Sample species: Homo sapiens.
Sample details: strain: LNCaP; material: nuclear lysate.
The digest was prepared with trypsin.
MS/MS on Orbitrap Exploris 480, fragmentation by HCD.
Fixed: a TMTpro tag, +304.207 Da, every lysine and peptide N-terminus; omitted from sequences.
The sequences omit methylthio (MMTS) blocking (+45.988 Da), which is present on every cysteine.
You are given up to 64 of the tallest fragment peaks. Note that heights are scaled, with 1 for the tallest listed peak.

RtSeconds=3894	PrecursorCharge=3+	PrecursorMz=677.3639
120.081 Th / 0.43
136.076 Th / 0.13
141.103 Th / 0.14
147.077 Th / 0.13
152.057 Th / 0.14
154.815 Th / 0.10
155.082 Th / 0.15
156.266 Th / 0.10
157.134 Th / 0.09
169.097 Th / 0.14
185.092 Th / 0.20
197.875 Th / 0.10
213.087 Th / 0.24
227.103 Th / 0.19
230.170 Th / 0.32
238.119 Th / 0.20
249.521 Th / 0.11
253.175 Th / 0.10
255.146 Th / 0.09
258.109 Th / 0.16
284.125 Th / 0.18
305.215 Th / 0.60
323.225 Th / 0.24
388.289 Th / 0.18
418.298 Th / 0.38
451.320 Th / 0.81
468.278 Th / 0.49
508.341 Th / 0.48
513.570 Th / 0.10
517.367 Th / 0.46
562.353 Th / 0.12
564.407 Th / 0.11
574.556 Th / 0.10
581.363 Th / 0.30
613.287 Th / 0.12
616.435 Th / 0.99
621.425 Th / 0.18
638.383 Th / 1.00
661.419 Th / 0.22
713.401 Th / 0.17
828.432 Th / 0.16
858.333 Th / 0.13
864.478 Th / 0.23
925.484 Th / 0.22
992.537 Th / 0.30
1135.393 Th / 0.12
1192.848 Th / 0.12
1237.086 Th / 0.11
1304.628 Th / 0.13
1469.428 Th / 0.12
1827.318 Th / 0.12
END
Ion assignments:
m/z 451.320: y_1
m/z 564.407: y_2
m/z 713.401: y_3
m/z 828.432: y_4
m/z 925.484: y_5
m/z 468.278: b_1
m/z 581.363: b_2
m/z 638.383: b_3
m/z 864.478: b_5
m/z 992.537: b_6
m/z 284.125: internal-GPE
m/z 136.076: immonium Y
m/z 305.215: intact tag
Candidate peptides: {"YLGPEQLPDCLK": "99%"}
Calculated monoisotopic mass: 2029.0874 Da
Mass error: -8.6 ppm
Bond coverage: 10 of 11
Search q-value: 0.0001
Protein match: Malate dehydrogenase, mitochondrial (MDH2, P40926)
Residues: 80-91
Peptide ends: one end was not made by the enzyme
Residues the ladder does not order: P4-E5